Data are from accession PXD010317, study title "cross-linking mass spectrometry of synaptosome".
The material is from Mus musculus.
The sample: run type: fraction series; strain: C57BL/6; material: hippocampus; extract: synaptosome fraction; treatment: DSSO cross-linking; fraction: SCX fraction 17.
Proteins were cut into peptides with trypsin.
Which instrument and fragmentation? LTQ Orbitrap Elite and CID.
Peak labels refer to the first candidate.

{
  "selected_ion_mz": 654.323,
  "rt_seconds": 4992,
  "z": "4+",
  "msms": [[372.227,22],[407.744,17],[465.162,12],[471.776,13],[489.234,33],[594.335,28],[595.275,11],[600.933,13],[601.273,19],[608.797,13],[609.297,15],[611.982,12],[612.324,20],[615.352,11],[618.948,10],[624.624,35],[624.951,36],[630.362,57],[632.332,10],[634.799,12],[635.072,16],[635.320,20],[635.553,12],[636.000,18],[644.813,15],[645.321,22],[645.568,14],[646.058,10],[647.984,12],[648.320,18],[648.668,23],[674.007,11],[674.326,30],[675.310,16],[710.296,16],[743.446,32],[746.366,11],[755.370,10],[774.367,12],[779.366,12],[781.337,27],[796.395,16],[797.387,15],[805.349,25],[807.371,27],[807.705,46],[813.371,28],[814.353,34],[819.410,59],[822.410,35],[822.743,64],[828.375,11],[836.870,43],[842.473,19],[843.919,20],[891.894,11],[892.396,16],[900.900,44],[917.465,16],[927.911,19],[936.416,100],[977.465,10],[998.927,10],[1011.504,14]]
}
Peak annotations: 372.227: b6(2+), 407.744: b7(2+), 471.776: b8(2+), 489.234: y9(2+), 595.275: y5, 600.933: y16(3+), 601.273: y16(3+) isotope, 608.797: y11-18(2+), 609.297: y11-17(2+), 611.982: b16(3+), 615.352: internal PYQLI, 624.624: y17(3+), 630.362: b5, 674.007: b18(3+), 710.296: y6, 743.446: b6, 746.366: b13-18(2+), 755.370: b13(2+), 779.366: y14(2+), 781.337: y7, 819.410: b14(2+), 822.410: b22(3+), 822.743: b22(3+) isotope, 836.870: y15(2+), 891.894: y16-18(2+), 892.396: y16-17(2+), 900.900: y16(2+), 917.465: b16(2+), 927.911: y17-17(2+), 936.416: y17(2+), 977.465: y9
Sequences that fit: {"KPYQLIAQDN(-17.03)EPEKPVADSETKM": "70%"}